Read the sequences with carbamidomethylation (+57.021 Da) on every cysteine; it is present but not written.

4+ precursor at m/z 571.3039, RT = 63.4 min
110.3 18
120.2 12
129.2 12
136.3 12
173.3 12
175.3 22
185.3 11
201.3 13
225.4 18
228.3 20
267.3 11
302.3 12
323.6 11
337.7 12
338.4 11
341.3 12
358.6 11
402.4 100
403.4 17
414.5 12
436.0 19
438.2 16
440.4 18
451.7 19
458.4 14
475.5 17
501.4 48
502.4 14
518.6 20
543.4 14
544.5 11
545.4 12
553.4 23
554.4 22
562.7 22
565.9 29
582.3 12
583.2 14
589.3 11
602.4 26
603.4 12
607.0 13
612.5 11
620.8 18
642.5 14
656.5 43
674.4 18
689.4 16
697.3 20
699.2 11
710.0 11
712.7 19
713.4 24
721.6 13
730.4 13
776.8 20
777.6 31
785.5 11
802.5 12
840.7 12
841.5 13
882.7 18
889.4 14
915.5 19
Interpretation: LSHHLQQMQHALQQTVGAVR
Probability correct: 0.99
Modified residues: none
Chemical formula: C97H160N34O28S
Error: +0.1 ppm
Share of listed intensity explained: 30%
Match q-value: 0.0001
Measured neutral mass: 2281.186 Da
Residues whose order the peaks leave open: L1-S2, H4-A11, L12-Q13, G17-V19
Annotated peaks: 175.3 y1, 402.4 y4, 501.4 y5, 602.4 y6, 730.4 y7, 201.3 b2, 338.4 b3, 656.5 b11^2, 173.3 a2 or y3^2, 110.3 imm(H), 403.4 y4+i, 502.4 y5+i, 603.4 y6+i

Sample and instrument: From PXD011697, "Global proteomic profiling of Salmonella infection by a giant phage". Species: Salmonella phage SPN3US. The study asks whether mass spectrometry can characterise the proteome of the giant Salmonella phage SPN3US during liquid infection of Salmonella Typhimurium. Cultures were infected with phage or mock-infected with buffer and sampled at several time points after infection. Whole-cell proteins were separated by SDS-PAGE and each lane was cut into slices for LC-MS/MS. Experimental condition: material: cells; medium: M9CA medium with glucose. enzyme=trypsin. The measurements were made on Orbitrap Fusion Lumos. Low-resolution MS/MS; allow 0.5 m/z on fragment masses.